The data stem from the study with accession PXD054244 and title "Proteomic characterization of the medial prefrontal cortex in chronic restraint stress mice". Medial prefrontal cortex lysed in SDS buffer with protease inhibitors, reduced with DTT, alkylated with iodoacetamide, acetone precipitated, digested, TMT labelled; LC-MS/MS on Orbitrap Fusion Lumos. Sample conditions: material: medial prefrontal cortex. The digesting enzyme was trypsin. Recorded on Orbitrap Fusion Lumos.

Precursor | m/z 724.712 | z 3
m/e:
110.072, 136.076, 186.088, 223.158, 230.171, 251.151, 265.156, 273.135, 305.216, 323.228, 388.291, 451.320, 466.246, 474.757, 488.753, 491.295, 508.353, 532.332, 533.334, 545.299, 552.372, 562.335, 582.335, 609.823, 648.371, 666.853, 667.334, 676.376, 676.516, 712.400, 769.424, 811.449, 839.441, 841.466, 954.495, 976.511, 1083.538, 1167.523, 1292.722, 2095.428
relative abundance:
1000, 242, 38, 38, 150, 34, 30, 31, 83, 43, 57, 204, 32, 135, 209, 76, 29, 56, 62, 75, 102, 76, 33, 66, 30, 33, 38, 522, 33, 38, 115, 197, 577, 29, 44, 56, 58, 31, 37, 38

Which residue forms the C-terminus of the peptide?
The residue is lysine (K).

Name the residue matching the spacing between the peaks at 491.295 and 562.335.
The residue matching the gap of 71.040 is alanine (A), residue mass 71.037.

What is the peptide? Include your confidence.
1. (tmtpro)-WANYHLENAGC(cam)TK(tmtpro): 99%

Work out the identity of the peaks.
451.320: y1 | 552.372: y2 | 712.400: y3 | 769.424: y4 | 954.495: y6 | 1083.538: y7 | 667.334: y9(2+) | 491.295: b1 | 562.335: b2 | 676.376: b3 | 839.441: b4 | 976.511: b5 | 488.753: b5(2+) | 545.299: b6(2+) | 609.823: b7(2+) | 648.371: a3 | 811.449: a4 | 186.088: internal AN | 223.158: internal HL-CO | 251.151: internal HL | 110.072: H immonium | 136.076: Y immonium | 305.216: whole tag

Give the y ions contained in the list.
y1, y2, y3, y4, y6, y7 and y9.